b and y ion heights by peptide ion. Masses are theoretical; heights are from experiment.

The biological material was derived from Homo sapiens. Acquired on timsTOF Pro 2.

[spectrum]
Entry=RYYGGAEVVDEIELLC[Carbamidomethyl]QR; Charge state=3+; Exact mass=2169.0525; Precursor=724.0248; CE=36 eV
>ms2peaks
| 448.717 | 605 | b8²⁺
| 463.208 | 293 | y3
| 498.251 | 303 | b9²⁺
| 555.764 | 464 | b10²⁺
| 576.292 | 535 | y4
| 668.315 | 282 | b6
| 689.376 | 474 | y5
| 797.358 | 525 | b7
| 818.419 | 484 | y6
| 896.426 | 464 | b8
| 995.495 | 101 | b9
| 1060.546 | 878 | y8
| 1175.573 | 515 | y9
| 1239.564 | 999 | b11
| 1274.641 | 101 | y10
| 1594.775 | 394 | b14

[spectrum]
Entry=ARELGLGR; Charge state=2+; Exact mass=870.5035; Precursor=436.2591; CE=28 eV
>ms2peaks
| 357.188 | 358 | b3
| 402.246 | 974 | y4
| 470.272 | 444 | b4
| 515.330 | 419 | y5
| 527.294 | 888 | b5
| 640.378 | 247 | b6
| 644.373 | 999 | y6
| 697.399 | 654 | b7

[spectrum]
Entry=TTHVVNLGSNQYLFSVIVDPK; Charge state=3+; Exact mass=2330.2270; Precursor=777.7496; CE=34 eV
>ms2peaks
| 244.166 | 269 | y2
| 340.162 | 78 | b3
| 359.193 | 425 | y3
| 411.727 | 78 | b8²⁺
| 439.230 | 404 | b4
| 452.761 | 503 | y8²⁺
| 455.243 | 234 | b9²⁺
| 458.261 | 383 | y4
| 512.265 | 191 | b10²⁺
| 538.298 | 78 | b5
| 571.345 | 553 | y5
| 576.294 | 971 | b11²⁺
| 590.834 | 347 | y10²⁺
| 652.341 | 425 | b6
| 654.864 | 418 | y11²⁺
| 657.826 | 638 | b12²⁺
| 670.413 | 411 | y6
| 714.367 | 531 | b13²⁺
| 757.445 | 553 | y7
| 765.425 | 354 | b7
| 787.902 | 241 | b14²⁺
| 822.447 | 354 | b8
| 880.952 | 340 | b16²⁺
| 904.514 | 999 | y8
| 909.479 | 559 | b9
| 1017.598 | 545 | y9
| 1023.522 | 333 | b10
| 1065.073 | 460 | y19²⁺
| 1151.580 | 361 | b11
| 1180.661 | 92 | y10
| 1308.720 | 425 | y11
| 1314.644 | 418 | b12
| 1427.728 | 411 | b13
| 1574.796 | 482 | b14

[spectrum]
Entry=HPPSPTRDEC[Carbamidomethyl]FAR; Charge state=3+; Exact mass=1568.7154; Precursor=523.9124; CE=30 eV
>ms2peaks
| 235.119 | 149 | b2
| 393.224 | 156 | y3
| 477.217 | 453 | y7²⁺
| 553.255 | 510 | y4
| 576.267 | 631 | y9²⁺
| 589.256 | 383 | b10²⁺
| 619.783 | 666 | y10²⁺
| 662.791 | 390 | b11²⁺
| 668.309 | 999 | y11²⁺
| 682.298 | 312 | y5
| 716.836 | 935 | y12²⁺
| 797.325 | 163 | y6